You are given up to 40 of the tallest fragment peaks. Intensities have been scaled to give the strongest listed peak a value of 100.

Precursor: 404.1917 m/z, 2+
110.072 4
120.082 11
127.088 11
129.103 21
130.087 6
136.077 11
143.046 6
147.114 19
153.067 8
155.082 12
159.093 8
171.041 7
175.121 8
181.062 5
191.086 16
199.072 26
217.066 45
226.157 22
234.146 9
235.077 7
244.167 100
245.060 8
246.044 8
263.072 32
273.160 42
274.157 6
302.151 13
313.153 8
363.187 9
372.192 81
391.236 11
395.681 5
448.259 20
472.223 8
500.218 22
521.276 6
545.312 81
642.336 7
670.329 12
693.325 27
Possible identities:
1. M(+15.99)DPGFPK, confident, 99%
Modifications: oxidation on M1
Share of listed intensity explained: 73%
Taxon: Homo sapiens
Observed mass: 806.369 Da
Stretches of unproven order: M1-D2
Marked peaks:
| m/z | ion |
|---|---|
| 244.167 | y2 |
| 545.312 | y5 |
| 372.192 | prec-CH4SO^2 |
| 273.160 | y5^2 |
| 263.072 | b2 |
| 199.072 | b2-CH4SO |
| 500.218 | b5-CH4SO |
| 226.157 | y2-H2O |
| 129.103 | y1-H2O |
| 448.259 | y4 |
| 147.114 | y1 |
| 302.151 | internal PGF |
| 155.082 | internal PG |
| 127.088 | internal PG-CO |
| 391.236 | y3 |
| 120.082 | immonium F |
| 245.060 | b2-H2O |
| 642.336 | y6-H2O |
| 235.077 | a2 |
| 130.087 | y1-NH3 |
| 395.681 | prec-NH3^2 |

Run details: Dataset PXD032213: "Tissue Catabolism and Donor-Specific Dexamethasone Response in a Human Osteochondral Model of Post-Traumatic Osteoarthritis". The sample was sourced from Homo sapiens. Conditions of this sample: material: explant culture medium; clinical group: normal (Collins grade 0-1); treatment: mechanical injury + TNF-alpha/IL-6/sIL-6R; dose: 60% strain impact; 25 ng/mL TNF-alpha + 50 ng/mL IL-6 + 250 ng/mL sIL-6R; time: pooled medium days 3-21; medium: low-glucose phenol red-free DMEM. The proteins underwent trypsin digestion. The spectra come from Q Exactive HF-X, and fragmentation was by HCD.